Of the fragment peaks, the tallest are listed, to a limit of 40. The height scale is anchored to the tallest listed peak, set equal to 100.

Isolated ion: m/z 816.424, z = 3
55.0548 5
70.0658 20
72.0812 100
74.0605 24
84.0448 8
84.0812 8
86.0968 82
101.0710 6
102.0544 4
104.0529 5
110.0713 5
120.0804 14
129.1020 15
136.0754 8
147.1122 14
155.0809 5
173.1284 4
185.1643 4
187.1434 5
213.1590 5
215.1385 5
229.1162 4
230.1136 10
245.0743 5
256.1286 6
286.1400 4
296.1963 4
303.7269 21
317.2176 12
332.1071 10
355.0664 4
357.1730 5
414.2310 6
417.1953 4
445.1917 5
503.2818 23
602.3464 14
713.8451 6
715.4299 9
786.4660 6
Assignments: 72.0812 (immonium V); 74.0605 (y1^2); 84.0448 (immonium E-H2O); 84.0812 (immonium K-NH3); 86.0968 (immonium L/I); 101.0710 (immonium Q); 102.0544 (immonium E); 129.1020 (y1-H2O); 147.1122 (y1); 185.1643 (VL-CO internal); 187.1434 (LT-CO internal); 213.1590 (VL internal); 215.1385 (LT internal); 229.1162 (DI internal); 230.1136 (TQ internal); 286.1400 (VGE internal); 317.2176 (y3); 332.1071 (b3); 357.1730 (DIAG internal); 414.2310 (LTQA internal); 417.1953 (a4); 445.1917 (b4); 503.2818 (y5); 602.3464 (y6); 715.4299 (y7); 786.4660 (y8)
Rank 1: TN[+0.9840]DIAGDGTTTATVLTQAIVGEGLK [0.85]
Chemical formula: C103H175N27O41; Theoretical neutral mass: 2446.2439 Da; Share of listed intensity explained: 78%; Bond coverage: 8 of 24; Protein match: Chaperonin GroEL (groEL, A0A3F3GZF0); Organism: Fructobacillus tropaeoli; Order not shown by the fragments: T1-D3, A5-Q17, G21-E22, G23-L24

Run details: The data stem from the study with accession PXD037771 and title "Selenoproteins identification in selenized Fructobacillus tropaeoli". The origin of the sample is Fructobacillus tropaeoli. Recorded for this sample: strain: CRL 2034; material: cell-free extract; medium: MRSf; time: 24 h growth; extract: size-exclusion chromatography selenium peak fraction, trypsin digest. Enzymatic digestion was performed using trypsin. Measured on Q Exactive HF (HCD).